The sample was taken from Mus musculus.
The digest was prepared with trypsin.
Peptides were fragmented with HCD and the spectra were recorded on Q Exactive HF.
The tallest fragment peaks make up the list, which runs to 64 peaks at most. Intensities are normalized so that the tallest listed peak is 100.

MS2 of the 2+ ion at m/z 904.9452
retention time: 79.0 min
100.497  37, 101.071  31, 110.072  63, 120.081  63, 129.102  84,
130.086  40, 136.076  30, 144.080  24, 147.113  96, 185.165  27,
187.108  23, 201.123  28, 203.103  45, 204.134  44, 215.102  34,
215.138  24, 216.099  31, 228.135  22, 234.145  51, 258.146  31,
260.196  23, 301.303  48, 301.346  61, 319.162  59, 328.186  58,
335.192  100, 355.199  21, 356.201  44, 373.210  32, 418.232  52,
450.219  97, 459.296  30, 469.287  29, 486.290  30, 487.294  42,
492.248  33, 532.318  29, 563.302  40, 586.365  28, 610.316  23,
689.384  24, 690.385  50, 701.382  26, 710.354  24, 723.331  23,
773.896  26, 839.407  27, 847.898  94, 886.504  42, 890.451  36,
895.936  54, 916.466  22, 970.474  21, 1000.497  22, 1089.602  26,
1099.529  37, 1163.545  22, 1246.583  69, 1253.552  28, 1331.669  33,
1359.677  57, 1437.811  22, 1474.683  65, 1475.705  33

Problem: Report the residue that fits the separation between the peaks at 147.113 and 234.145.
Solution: Spacing 87.032 -> serine (S), residue mass 87.032.

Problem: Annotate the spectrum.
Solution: 147.113 -> y1+; 234.145 -> y2+; 335.192 -> y3+; 450.219 -> y4+; 563.302 -> y5+; 970.474 -> y8+; 773.896 -> y13++; 839.407 -> b7+; 1099.529 -> b9+; 1246.583 -> b10+; 1359.677 -> b11+; 1474.683 -> b12+; 129.102 -> y1-H2O+; 130.086 -> y1-NH3+; 1331.669 -> a11+; 895.936 -> p-H2O++; 120.081 -> imm F; 136.076 -> imm Y

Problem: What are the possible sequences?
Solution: FDRGYISPYFIN(deam)TSK [0.99]

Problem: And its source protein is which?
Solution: 60 kDa heat shock protein, mitochondrial (Hspd1, P63038), residues 219 to 233.

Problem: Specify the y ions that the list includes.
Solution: y1, y2, y3, y4, y5, y8 and y13.